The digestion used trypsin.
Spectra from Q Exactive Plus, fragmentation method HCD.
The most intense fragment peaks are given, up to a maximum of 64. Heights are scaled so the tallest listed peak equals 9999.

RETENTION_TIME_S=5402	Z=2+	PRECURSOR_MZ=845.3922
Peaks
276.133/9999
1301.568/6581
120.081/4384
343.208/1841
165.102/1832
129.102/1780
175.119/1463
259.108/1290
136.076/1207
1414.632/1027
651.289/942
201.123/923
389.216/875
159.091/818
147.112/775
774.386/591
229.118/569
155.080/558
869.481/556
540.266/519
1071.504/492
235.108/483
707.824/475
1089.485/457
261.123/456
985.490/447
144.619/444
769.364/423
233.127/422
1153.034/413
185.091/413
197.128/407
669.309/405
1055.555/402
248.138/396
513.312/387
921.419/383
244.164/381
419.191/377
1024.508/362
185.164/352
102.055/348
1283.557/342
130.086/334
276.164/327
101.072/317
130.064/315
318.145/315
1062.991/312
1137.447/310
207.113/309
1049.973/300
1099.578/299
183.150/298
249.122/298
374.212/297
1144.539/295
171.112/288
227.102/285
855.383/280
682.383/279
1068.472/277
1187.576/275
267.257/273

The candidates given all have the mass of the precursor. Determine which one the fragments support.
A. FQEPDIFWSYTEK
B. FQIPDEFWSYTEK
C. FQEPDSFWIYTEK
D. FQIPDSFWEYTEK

Candidate D, FQIPDSFWEYTEK. Ion matches (b and y): 5 for A, 9 for B, 5 for C and 11 for D.

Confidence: 99%
Ions assigned: imm. Q at 101.072; imm. E at 102.055; imm. F at 120.081; y1-H2O at 129.102; y1-NH3 at 130.086; imm. Y at 136.076; y1 at 147.112; imm. W at 159.091; internal SF-CO at 207.113; internal SF at 235.108; a2 at 248.138; b2-NH3 at 259.108; b2 at 276.133; b3 at 389.216; y6-H2O²⁺ at 419.191; y4 at 540.266; y10²⁺ at 651.289; y5 at 669.309; y11²⁺ at 707.824; y6 at 855.383; y8 at 1089.485; y10-H2O at 1283.557; y10 at 1301.568; b11 at 1414.632